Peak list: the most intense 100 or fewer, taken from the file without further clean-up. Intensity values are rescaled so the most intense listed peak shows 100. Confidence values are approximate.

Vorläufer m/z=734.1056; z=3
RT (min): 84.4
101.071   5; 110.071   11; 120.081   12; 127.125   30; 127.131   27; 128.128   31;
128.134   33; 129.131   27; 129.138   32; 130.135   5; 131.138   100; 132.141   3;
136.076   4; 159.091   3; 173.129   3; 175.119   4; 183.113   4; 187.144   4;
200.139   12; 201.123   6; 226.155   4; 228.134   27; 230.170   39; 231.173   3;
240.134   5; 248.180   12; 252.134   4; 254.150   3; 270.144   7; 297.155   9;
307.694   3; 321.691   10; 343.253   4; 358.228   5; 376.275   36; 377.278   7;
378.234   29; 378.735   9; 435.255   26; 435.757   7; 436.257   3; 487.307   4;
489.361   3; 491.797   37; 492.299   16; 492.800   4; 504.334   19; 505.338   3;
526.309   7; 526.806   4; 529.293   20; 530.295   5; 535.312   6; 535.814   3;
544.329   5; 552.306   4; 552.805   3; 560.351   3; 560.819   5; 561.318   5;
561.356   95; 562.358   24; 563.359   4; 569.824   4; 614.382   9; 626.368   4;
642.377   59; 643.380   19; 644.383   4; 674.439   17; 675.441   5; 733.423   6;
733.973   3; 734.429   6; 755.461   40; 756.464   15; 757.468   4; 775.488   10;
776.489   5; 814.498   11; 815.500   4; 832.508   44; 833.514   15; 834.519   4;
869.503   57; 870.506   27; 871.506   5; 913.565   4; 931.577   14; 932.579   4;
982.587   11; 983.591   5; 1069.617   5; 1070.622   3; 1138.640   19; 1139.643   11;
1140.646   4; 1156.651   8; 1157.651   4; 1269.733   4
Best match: (+229.16)-QGNIINISSLVGTIGQK(+229.16)
Estimated confidence: very high
Modified residues: a TMT 6/10/11-plex tag on the N-terminus and a TMT 6/10/11-plex tag on K17
Formula: C91[13C]8H172N24[15N]2O29
Precursor mass error: -1.9 ppm
Intensity explained: 78%
Bonds covered: 15 of 16
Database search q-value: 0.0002
Protein match: Hydroxysteroid (17-beta) dehydrogenase 14 (hsd17b14, I3JTP7)
Protein positions: 136-152
Taxon: Oreochromis niloticus
Stretches of unproven order: G2-N3
Fragment ions: 376.275: y1+; 504.334: y2+; 561.356: y3+; 674.439: y4+; 775.488: y5+; 832.508: y6+; 931.577: y7+; 358.228: b1+; 529.293: b3+; 642.377: b4+; 755.461: b5+; 869.503: b6+; 982.587: b7+; 1069.617: b8+; 1156.651: b9+; 1269.733: b10+; 487.307: y2-NH3+; 544.329: y3-NH3+; 814.498: y6-H2O+; 913.565: y7-H2O+; 1138.640: b9-H2O+; 614.382: a4+; 173.129: internal-IS-CO; 183.113: internal-IS-H2O; 200.139: internal-NI-CO; 201.123: internal-IS; 228.134: internal-NI; 101.071: immonium Q; 230.170: cleaved tag; 127.125: reporter; 127.131: reporter; 128.128: reporter; 128.134: reporter; 129.131: reporter; 129.138: reporter; 130.135: reporter; 131.138: reporter; 132.141: reporter M+1; 231.173: cleaved tag M+1; 377.278: y1+ M+1; 505.338: y2+ M+1; 530.295: b3+ M+1; 562.358: y3+ M+1; 563.359: y3+ M+2; 643.380: b4+ M+1; 644.383: b4+ M+2; 675.441: y4+ M+1; 756.464: b5+ M+1; 757.468: b5+ M+2; 776.489: y5+ M+1; 815.500: y6-H2O+ M+1; 833.514: y6+ M+1; 834.519: y6+ M+2; 870.506: b6+ M+1; 871.506: b6+ M+2; 932.579: y7+ M+1; 983.591: b7+ M+1; 1070.622: b8+ M+1; 1139.643: b9-H2O+ M+1; 1140.646: b9-H2O+ M+2; 1157.651: b9+ M+1

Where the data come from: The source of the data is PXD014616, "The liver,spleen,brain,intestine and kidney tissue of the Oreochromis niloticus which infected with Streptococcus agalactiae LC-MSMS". The sample under study is from Oreochromis niloticus niloticus. Sample details: fraction: 10. Proteolysis: trypsin. Setup: Q Exactive, HCD.